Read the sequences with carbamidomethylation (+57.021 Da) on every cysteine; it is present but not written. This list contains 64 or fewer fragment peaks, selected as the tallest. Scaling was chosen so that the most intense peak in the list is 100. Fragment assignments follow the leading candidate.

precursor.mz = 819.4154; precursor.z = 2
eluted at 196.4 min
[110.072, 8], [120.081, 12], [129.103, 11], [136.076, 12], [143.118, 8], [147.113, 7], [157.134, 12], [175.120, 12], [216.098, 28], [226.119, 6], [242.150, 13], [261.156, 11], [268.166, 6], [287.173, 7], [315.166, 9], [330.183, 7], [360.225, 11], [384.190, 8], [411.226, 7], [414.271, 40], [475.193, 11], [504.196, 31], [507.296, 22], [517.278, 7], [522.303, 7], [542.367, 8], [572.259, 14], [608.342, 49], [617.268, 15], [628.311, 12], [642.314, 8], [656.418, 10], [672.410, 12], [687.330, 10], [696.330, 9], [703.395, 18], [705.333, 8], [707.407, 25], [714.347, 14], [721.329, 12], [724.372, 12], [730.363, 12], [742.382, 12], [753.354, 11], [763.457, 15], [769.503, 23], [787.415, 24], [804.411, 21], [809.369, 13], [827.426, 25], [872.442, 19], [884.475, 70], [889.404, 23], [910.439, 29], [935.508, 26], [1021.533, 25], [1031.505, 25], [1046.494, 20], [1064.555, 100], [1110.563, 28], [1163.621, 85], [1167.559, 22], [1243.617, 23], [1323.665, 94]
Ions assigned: [(1064.555, "y9"), (1323.665, "y11"), (1163.621, "y10"), (608.342, "y5"), (216.098, "b3"), (707.407, "y6"), (507.296, "y4"), (120.081, "imm F"), (261.156, "y2"), (360.225, "y3"), (129.103, "y1-H2O"), (475.193, "b5"), (315.166, "b4"), (287.173, "a4"), (147.113, "y1")]
Best candidate: SGAVCVEDIVTFVNK
Confidence: confident, 99%
PTMs: only the fixed ones
Calculated monoisotopic mass: 1636.8131 Da
Precursor error: +1.9 ppm
Share of listed intensity explained: 37%
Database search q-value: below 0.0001
Precursor neutral mass: 1636.816 Da
Residues whose order the peaks leave open: S1-A3, E7-I9

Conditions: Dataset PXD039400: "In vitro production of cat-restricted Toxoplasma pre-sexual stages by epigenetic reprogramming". The study covers Homo sapiens and Toxoplasma gondii RH. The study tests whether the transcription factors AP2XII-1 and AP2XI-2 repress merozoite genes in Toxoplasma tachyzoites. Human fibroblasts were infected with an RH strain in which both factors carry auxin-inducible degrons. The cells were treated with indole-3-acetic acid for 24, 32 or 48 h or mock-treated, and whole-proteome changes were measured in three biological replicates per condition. Sample details: strain: RH AP2XII-1 mAID / AP2XI-2 mAID; material: infected human foreskin fibroblast cells; genotype: AP2XII-1 and AP2XI-2 conditional double knockdown (auxin-inducible degron); treatment: indole-3-acetic acid (AP2 depletion); time: 48 h; medium: DMEM with 10% fetal bovine serum. The enzyme used for digestion was trypsin. The instrument used was Q Exactive HF.